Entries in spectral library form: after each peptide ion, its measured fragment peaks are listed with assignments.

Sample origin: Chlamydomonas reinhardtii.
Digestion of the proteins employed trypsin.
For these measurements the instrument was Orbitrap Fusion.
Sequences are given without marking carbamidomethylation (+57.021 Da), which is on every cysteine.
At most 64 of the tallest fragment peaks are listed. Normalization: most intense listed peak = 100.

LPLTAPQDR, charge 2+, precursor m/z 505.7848
(70.0657, 72%) <imm P>
(72.0812, 71%)
(84.0447, 16%) <imm Q-17>
(84.0812, 20%)
(86.0968, 100%) <imm L/I>
(91.0575, 28%)
(97.4537, 24%)
(110.0714, 20%)
(129.1017, 21%)
(166.0599, 24%)
(167.0552, 61%)
(175.1190, 21%) <y(1)>
(183.1489, 64%) <a(2)>
(211.1434, 59%) <b(2)>
(251.1493, 18%)
(299.0605, 64%)
(301.0588, 99%)
(346.9717, 23%)
(361.0257, 16%)
(417.0337, 25%)
(418.9938, 26%)
(432.2553, 15%)
(449.2500, 15%) <y(8)^2+>
(497.2591, 21%)
(515.2587, 26%) <y(4)>
(560.3129, 19%)
(586.2888, 19%) <y(5)>
(618.3513, 16%)
(687.3373, 83%) <y(6)>
(733.3808, 58%)
(800.4175, 19%) <y(7)>
(897.4754, 17%) <y(8)>
Reliability: near certain